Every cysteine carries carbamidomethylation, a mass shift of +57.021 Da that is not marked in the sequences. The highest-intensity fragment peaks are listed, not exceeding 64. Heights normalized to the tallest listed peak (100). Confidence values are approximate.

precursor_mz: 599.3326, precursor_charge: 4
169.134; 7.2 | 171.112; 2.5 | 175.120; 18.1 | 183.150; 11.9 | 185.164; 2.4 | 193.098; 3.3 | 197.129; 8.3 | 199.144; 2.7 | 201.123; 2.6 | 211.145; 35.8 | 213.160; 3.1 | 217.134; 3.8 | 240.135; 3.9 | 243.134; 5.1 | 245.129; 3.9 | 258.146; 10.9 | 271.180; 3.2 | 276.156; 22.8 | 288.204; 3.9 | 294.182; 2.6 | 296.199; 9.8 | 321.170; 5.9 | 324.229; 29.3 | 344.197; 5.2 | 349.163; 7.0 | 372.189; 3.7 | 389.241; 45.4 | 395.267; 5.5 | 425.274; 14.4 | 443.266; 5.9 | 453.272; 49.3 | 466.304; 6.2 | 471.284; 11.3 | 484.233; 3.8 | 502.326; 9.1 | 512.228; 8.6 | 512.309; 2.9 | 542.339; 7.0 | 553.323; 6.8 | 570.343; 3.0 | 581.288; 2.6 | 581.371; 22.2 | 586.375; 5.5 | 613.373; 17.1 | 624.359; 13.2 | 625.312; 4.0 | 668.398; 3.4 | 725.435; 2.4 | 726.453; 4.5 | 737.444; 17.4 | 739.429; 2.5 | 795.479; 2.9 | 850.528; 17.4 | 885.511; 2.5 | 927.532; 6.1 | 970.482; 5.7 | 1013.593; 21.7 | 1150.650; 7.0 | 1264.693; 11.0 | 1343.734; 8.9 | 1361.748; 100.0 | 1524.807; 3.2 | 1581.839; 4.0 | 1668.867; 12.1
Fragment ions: 175.120 y1 +R, 288.204 y2 +L, 553.323 y4 +QH, 624.359 y5 +A, 737.444 y6 +L, 850.528 y7 +L, 1013.593 y8 +Y, 1150.650 y9 +H, 1264.693 y11 +GG, 1361.748 y12 +P, 1524.807 y13 +Y, 1581.839 y14 +G, 1668.867 y15 +S, 245.129 b2 +FP, 344.197 b3 +V, 443.266 b4 +V, 542.339 b5 +V, 613.373 b6 +A, 726.453 b7 +I, 271.180 y2-NH3, 795.479 b8-H2O, 217.134 a2, 169.134 int(PV-CO), 171.112 int(VA), 197.129 int(PV), 199.144 int(VV), 201.123 int(IS), 240.135 int(ISG-H2O), 258.146 int(ISG), 296.199 int(PVV), 349.163 int(PGGH), 395.267 int(PVVV), 466.304 int(PVVVA), 512.228 int(PGGHY), 625.312 int(PGGHYL)
Peptide call: FPVVVAISGYPGGHYLLAQHLR
How sure: 0.99
Mods: none
Precursor error: +0.2 ppm
Cleavages seen: 18 of 21
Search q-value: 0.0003
From protein: Esterase (SRIMR7_14750, A0ABY3Z4L6)
Species: Streptomyces rimosus
Measured neutral mass: 2393.301 Da

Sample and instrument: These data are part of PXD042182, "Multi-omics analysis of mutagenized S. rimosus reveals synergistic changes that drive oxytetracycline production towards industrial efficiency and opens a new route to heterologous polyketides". Derived from Streptomyces rimosus subsp. rimosus. Sample conditions: material: cells. Digest: trypsin. Analysis was carried out on Q Exactive HF. Peaks come from MaxQuant's processed lists, in which most multiply charged fragments are given as 1+.